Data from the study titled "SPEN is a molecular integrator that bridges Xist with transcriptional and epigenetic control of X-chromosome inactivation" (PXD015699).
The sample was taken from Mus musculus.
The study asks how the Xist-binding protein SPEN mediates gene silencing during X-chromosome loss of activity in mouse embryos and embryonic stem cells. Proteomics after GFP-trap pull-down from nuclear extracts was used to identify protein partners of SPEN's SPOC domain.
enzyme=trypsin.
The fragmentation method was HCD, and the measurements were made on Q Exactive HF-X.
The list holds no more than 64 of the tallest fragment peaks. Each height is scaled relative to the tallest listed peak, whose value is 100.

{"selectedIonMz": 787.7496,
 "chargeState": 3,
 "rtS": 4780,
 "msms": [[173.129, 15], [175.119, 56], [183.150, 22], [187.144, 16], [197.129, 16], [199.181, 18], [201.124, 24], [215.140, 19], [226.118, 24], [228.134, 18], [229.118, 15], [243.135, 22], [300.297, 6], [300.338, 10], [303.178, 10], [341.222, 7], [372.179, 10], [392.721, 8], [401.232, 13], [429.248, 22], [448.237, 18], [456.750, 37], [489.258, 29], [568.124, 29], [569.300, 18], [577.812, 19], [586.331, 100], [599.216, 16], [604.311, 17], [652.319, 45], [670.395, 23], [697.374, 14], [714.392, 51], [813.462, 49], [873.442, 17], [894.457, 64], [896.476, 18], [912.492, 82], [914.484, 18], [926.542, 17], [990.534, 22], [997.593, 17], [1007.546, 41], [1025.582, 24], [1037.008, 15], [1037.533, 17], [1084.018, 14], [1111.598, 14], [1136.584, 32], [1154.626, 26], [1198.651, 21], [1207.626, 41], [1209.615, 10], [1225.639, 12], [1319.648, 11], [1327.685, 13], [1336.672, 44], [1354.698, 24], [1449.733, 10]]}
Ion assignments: b8 912.492 | y6 894.457 | y1 175.119 | y4 652.319 | y10 1336.672 | y7 1007.546 | y9 1207.626 | b8++ 456.750 | y8 1136.584 | y3 489.258 | b10 1154.626 | b9 1025.582 | b12 1354.698 | b6 670.395 | y7-NH3 990.534 | internal EL 243.135 | b10++ 577.812 | internal EL-CO 215.140 | internal LN 228.134 | b8-NH3++ 448.237 | b10-NH3++ 569.300 | y9++ 604.311 | b11 1225.639 | y10-NH3 1319.648 | y11 1449.733 | y2 303.178 | b7++ 392.721
Candidate: SALRELNQIEAELNKYWQR (99%)
Chemical formula: C104H165N31O32; Precursor error: +1.4 ppm; Cleavages seen: 12 of 18; Protein's organism: Mus musculus; Measured neutral mass: 2360.227 Da; Residues the ladder does not order: S1-L6, N14-K15